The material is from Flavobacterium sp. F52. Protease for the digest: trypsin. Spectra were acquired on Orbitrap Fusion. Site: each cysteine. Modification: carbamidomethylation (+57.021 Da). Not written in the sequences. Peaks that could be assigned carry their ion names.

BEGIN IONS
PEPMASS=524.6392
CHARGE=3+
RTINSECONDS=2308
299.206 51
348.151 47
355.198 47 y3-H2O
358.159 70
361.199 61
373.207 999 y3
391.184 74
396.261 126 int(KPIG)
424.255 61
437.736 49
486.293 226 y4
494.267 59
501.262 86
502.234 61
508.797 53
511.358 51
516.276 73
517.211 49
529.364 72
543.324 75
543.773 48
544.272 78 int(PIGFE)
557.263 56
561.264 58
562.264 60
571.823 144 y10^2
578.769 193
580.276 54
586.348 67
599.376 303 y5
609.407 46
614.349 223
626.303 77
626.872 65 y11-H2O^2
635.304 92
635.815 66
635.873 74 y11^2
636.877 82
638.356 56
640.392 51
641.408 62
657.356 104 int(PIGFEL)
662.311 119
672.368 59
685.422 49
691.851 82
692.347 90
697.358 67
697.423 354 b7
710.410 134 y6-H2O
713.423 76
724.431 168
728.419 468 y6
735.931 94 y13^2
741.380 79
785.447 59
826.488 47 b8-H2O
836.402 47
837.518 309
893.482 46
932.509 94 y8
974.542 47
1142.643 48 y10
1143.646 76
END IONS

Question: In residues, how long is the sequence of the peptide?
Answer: Its length is 14 residues.

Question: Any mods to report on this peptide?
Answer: No, none to report.

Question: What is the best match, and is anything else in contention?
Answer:
  TSIKPIGFELLPEK [99%]

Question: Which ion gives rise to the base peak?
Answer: The peak at m/z 373.207 is the ion y3, which here means the last 3 residues (PEK), charge 1+.

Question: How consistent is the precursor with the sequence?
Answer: Computed m/z 524.6396, giving -0.8 ppm error.

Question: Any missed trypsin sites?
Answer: None.